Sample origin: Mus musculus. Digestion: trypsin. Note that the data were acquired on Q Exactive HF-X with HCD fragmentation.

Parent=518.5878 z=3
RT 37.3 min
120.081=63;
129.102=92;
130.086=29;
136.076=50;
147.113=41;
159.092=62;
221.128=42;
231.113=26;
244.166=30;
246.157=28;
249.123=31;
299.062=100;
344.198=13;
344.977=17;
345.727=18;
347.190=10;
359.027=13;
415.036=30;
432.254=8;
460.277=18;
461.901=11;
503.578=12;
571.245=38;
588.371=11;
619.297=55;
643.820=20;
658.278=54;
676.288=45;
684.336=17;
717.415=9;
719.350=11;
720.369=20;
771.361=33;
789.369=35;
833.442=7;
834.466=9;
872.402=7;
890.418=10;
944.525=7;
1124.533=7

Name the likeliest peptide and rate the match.
- WDKDEYEKLAEK	firm, 99%

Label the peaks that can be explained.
{"129.102": "y1-18", "130.086": "y1-17", "136.076": "Y immonium", "147.113": "y1", "159.092": "W immonium", "347.190": "y3", "460.277": "y4", "588.371": "y5", "684.336": "y11^2", "717.415": "y6", "1124.533": "y9"}

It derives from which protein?
Zinc finger matrin-type protein 2 (Zmat2, Q9CPW7), residues 16 to 27.

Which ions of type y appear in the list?
y1, y3, y4, y5, y6, y9 and y11.

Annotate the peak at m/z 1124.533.
m/z: 1124.533 | Ion: y9 | Description: the last 9 residues (DEYEKLAEK), charge 1+

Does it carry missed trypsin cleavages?
Number missed: 2, directly after K3 and K8.